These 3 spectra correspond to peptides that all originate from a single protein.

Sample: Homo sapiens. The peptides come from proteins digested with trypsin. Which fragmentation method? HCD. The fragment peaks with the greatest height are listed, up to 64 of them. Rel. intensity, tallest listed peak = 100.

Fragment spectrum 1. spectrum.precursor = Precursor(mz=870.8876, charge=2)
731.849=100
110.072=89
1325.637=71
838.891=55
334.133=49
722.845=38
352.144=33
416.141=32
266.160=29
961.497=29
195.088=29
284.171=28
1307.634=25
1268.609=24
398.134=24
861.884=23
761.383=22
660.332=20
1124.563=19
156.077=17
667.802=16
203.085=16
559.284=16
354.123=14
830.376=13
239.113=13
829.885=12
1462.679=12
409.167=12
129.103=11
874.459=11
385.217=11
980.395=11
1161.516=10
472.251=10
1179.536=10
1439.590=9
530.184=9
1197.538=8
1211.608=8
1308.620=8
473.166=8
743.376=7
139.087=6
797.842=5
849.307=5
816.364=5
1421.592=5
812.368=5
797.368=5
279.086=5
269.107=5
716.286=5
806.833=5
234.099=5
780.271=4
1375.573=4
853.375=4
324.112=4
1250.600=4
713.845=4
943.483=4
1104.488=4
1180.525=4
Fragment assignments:
110.072: imm H
129.103: y1-H2O
195.088: internal-HG
239.113: internal-TH
266.160: y2-H2O
269.107: internal-MH
279.086: b2
284.171: y2
352.144: b3-CH4SO
385.217: y3
398.134: b3-H2O
409.167: b4-CH4SO
416.141: b3
472.251: y4
473.166: b4
530.184: b5
559.284: y5
660.332: y6
716.286: b7-CH4SO
722.845: y14-H2O 2+
731.849: y14 2+
743.376: y7-H2O
761.383: y7
780.271: b7
797.368: y15 2+
797.842: b15 2+
838.891: precursor-CH4SO 2+
849.307: b8-H2O
861.884: precursor-H2O 2+
874.459: y8
943.483: y9-H2O
961.497: y9
980.395: b9
1124.563: y10
1211.608: y11
1250.600: y12-H2O
1268.609: y12
1307.634: y13-H2O
1308.620: y13-NH3
1325.637: y13
1439.590: b14-H2O
1462.679: y14
Best match: M[+15.9949]MHGGSYSLTTSSTHK
Conf.: probable
Other candidates: MM[+15.9949]HGGSYSLTTSSTHK - outside chance
Too few site-determining ions to place the modification firmly.

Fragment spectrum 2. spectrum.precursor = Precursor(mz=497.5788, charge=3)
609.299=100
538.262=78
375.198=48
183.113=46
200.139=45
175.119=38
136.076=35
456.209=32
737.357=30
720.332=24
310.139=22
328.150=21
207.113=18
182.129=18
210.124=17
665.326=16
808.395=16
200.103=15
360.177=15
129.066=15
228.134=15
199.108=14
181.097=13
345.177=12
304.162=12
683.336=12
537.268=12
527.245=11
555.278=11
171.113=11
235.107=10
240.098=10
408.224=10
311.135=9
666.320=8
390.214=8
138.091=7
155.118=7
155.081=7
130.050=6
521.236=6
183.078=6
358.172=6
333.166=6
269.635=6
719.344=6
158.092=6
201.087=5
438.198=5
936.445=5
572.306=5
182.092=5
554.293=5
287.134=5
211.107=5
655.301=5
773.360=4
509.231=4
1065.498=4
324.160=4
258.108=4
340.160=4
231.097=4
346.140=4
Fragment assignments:
136.076: imm Y
158.092: y1-NH3
171.113: internal-PT-CO
175.119: y1
181.097: internal-PT-H2O
183.078: internal-AE-H2O
199.108: internal-PT
200.103: internal-QA
200.139: a2
201.087: internal-AE
207.113: internal-AY-CO
210.124: b2-H2O
211.107: b2-NH3
228.134: b2
231.097: internal-TE
235.107: internal-AY
240.098: internal-EQ-H2O
258.108: internal-EQ
269.635: y4 2+
287.134: y2-NH3
304.162: y2
310.139: internal-PTE-H2O
328.150: internal-PTE
358.172: y3-NH3
360.177: y6-H2O 2+
375.198: y3
408.224: b4-H2O
456.209: internal-PTEQ
521.236: y4-NH3
527.245: internal-PTEQA
537.268: b5-H2O
538.262: y4
555.278: b5
609.299: y5
655.301: internal-PTEQAQ
665.326: b6-H2O
683.336: b6
719.344: y6-H2O
720.332: y6-NH3
737.357: y6
808.395: y7
936.445: y8
1065.498: y9
Best match: QVPTEQAQAYAER
Conf.: secure
Other candidates: none in contention

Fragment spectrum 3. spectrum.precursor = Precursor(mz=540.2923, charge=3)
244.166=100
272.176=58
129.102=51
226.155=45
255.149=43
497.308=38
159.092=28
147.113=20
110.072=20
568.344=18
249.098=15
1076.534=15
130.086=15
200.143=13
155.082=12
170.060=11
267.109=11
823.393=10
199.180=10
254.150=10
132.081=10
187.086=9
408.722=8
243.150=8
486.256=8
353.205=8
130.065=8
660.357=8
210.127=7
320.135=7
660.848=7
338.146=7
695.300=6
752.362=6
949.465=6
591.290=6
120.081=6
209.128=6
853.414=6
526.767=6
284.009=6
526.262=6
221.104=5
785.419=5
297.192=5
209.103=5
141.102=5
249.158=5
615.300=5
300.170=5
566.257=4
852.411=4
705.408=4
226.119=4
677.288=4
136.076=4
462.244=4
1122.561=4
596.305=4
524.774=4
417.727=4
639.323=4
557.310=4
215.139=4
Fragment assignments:
110.072: imm H
129.102: y1-H2O
130.086: y1-NH3
147.113: y1
155.082: internal-PG
159.092: imm W
209.103: internal-HA
226.119: internal-APG
226.155: y2-H2O
244.166: y2
249.098: internal-EH-H2O
249.158: y5 2+
254.150: internal-PGV
267.109: internal-EH
272.176: a2
300.170: b2
320.135: internal-EHA-H2O
338.146: internal-EHA
353.205: y7 2+
408.722: y8-H2O 2+
417.727: y8 2+
486.256: internal-KEID
497.308: y5
526.262: b8 2+
526.767: b8 2+ isotope
557.310: b4
568.344: y6
596.305: y11 2+
660.357: y12 2+
705.408: y7
785.419: b6
949.465: y9
1122.561: b9
Best match: WIKEIDEHAPGVPK
Conf.: secure
Other candidates: none in contention

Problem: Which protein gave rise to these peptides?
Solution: Ras-related protein Rab-40B (RAB40B, Q12829).

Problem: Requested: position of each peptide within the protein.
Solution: WIKEIDEHAPGVPK (108-121), QVPTEQAQAYAER (135-147), MMHGGSYSLTTSSTHK (235-250).

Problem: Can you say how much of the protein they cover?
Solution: 43 of 278 residues; coverage 15%.